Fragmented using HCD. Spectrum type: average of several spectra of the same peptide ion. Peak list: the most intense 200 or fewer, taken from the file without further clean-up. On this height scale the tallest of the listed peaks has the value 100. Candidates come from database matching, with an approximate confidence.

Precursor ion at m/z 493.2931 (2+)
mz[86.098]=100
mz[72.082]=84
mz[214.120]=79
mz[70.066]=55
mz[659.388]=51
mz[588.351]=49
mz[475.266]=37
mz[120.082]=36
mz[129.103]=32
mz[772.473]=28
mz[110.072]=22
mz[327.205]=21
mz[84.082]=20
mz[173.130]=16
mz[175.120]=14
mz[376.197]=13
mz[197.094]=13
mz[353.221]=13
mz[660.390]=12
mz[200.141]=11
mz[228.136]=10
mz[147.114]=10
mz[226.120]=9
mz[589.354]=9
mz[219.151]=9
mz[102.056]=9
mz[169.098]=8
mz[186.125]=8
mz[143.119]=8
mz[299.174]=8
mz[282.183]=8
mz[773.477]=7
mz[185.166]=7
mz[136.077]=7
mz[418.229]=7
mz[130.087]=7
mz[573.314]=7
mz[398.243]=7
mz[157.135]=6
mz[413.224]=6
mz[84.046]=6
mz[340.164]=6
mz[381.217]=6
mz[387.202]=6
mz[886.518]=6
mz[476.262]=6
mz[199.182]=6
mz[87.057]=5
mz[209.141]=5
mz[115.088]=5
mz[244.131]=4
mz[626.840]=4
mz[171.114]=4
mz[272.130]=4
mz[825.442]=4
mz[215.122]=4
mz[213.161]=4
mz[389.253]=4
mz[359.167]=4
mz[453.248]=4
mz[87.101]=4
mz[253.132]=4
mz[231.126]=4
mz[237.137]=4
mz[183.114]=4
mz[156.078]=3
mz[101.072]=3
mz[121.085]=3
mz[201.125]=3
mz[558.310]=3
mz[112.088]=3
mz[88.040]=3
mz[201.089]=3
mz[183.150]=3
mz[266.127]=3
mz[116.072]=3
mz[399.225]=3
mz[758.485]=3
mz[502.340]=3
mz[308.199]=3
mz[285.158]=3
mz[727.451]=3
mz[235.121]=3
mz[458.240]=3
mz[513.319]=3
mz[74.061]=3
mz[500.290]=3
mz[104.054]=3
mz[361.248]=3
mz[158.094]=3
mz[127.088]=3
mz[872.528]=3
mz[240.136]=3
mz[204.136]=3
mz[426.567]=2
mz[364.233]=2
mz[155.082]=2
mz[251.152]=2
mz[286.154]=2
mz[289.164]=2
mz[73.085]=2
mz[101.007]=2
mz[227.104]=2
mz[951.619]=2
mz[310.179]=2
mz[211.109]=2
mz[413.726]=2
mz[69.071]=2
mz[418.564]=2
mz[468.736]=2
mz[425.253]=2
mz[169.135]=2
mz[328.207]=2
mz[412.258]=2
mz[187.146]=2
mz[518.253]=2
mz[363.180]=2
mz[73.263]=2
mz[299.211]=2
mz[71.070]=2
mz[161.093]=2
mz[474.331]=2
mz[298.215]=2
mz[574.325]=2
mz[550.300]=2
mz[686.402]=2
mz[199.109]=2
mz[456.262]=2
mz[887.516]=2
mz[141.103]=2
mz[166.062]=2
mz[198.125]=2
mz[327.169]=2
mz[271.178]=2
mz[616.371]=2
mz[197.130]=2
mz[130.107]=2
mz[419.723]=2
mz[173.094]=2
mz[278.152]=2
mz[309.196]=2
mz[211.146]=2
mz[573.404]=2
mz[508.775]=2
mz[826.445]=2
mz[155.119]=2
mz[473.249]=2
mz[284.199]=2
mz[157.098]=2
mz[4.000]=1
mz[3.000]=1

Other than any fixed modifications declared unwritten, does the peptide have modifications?
Nope.

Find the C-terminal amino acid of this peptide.
R, arginine.

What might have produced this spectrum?
VNLAIVSNR
Confidence: very high, 99%

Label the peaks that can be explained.
immonium L/I at 86.10; immonium V at 72.08; b2+ at 214.12; y6+ at 659.39; y5+ at 588.35; y4+ at 475.27; y7+ at 772.47; b3+ at 327.21; y1+ at 175.12; y3+ at 376.20; b2-NH3+ at 197.09; y6+ M+1 at 660.39; internal NL-CO at 200.14; internal NL at 228.14; y5+ M+1 at 589.35; a2+ at 186.13; internal NLA at 299.17; y7+ M+1 at 773.48; internal IV-CO at 185.17; b4+ at 398.24; b4-NH3+ at 381.22; y8+ at 886.52; y4+ M+1 at 476.26; immonium N at 87.06; b2+ M+1 at 215.12; internal IV at 213.16; y3-NH3+ at 359.17; immonium L/I M+1 at 87.10; immonium R-NH3 at 112.09; y4-NH3+ at 458.24; y1-NH3+ at 158.09; y2+ at 289.16; immonium V M+1 at 73.09; b3-NH3+ at 310.18; b3+ M+1 at 328.21; internal NLAI at 412.26; a3+ at 299.21; internal LAI at 298.22; y8+ M+1 at 887.52; b3-H2O+ at 309.20; internal AIV at 284.20

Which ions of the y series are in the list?
y1, y2, y3, y4, y5, y6, y7 and y8.

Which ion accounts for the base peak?
The signal at m/z 86.098 corresponds to immonium L/I, namely the immonium ion of leucine or isoleucine.

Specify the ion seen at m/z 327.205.
m/z 327.205 corresponds to b3+, i.e. the first 3 residues (VNL), charge 1+.

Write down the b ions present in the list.
b2, b3 and b4.